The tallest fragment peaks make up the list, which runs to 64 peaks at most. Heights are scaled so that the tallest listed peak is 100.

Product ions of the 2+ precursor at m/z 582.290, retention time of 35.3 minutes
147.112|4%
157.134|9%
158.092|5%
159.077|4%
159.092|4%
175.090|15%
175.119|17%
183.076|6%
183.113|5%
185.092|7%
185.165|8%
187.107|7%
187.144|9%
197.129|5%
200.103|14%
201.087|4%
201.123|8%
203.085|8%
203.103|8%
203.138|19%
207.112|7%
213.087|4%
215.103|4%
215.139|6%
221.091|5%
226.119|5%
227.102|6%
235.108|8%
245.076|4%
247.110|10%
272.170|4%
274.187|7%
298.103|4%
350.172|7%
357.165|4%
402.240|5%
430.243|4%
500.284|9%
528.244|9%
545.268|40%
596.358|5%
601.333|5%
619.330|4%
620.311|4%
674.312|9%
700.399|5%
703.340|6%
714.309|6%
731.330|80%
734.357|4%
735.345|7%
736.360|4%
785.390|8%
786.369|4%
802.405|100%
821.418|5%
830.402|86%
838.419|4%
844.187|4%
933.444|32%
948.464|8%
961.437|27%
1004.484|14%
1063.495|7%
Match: RTTADEGVMAL, probability 0.99
PTMs: none
Monoisotopic mass: 1162.5652 Da
Explained intensity: 56%
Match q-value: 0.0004
Protein: ADP/ATP translocase (MMYC01_202288, A0A175W8L2)
Neutral mass: 1162.565 Da
Order not fixed by the main ion series: R1-A4, A10-L11
Assignments: a8 (802.405) | b8 (830.402) | b7 (731.330) | b5 (545.268) | a9 (933.444) | b9 (961.437) | y2 (203.138) | b6 (674.312) | b5-NH3 (528.244) | b7-NH3 (714.309) | a7 (703.340) | b4 (430.243) | b7-H2O++ (357.165)

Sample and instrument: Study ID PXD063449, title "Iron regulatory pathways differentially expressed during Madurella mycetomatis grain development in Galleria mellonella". Sample organism: Madurella mycetomatis. Sample details: strain: MM55; material: mycelia; treatment: iron limitation; time: 7 days; medium: iron-deplete yeast nitrogen base with glucose and glutamine, pH 6.5; extract: SDS lysate, FASP tryptic digest. Digestion enzyme: trypsin. Instrument: Q Exactive, HCD.